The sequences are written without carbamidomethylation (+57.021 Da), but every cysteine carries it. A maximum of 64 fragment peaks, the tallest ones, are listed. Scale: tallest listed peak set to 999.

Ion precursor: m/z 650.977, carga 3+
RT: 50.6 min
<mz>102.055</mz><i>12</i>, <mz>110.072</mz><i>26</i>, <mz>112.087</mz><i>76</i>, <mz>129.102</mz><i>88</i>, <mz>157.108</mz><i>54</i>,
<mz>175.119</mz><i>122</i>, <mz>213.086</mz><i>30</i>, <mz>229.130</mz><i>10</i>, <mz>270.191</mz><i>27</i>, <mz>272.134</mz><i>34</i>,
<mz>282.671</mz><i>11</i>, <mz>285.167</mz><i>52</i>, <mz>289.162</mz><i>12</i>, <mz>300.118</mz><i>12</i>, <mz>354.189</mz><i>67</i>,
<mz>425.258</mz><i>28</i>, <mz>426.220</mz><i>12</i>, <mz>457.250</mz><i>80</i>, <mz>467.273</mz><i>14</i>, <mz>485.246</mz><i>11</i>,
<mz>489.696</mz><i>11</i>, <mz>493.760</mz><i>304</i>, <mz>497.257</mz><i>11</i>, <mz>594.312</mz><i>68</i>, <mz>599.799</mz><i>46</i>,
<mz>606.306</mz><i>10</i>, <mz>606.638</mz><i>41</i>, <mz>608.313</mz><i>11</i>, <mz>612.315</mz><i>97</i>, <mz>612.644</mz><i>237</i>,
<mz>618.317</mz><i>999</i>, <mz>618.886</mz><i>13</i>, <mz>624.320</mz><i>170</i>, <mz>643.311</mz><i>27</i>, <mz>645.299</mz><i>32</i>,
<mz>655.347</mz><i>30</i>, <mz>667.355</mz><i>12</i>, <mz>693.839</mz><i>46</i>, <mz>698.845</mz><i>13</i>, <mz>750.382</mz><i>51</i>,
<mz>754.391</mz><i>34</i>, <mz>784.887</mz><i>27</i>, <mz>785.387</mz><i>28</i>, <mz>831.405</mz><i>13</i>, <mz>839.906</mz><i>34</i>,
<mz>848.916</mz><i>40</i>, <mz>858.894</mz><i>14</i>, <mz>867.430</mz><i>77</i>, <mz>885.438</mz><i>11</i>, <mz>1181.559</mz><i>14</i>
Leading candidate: RQS[Phospho]LTSPDSQSARPANR [99%]
Intensity explained: 71%
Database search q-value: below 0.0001
Order not shown by the fragments: R1-Q2, P7-D8, S9-R13, P14-A15
Annotation:
  618.317 prec-H3PO4^3+
  493.760 y9^2+
  175.119 y1
  457.250 y4
  867.430 b8-H3PO4
  112.087 R-NH3 immonium
  354.189 b3-H3PO4
  157.108 y1-H2O
  285.167 b2
  750.382 y14^2+
  693.839 y13^2+
  599.799 y11^2+
  848.916 y16-H3PO4^2+
  272.134 y2-NH3
  754.391 y7-NH3
  645.299 prec-NH3^3+
  655.347 b6-H3PO4
  213.086 int PD
  785.387 y15-H3PO4^2+ 13C
  784.887 y15-H3PO4^2+
  643.311 y12^2+
  467.273 b4-H3PO4
  1181.559 y11-NH3
  698.845 b13-H3PO4^2+
  300.118 int SPD
  289.162 y2
  485.246 y9-NH3^2+
  229.130 y4^2+

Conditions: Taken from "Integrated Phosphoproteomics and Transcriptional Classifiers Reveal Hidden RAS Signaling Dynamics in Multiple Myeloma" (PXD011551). The sample is from Homo sapiens. Sample details: health: multiple myeloma; strain: AMO-1; extract: phosphopeptide enrichment (Fe3+-IMAC). Peptides were generated by digestion with trypsin. MS2 spectra: HCD, acquired on Q Exactive Plus.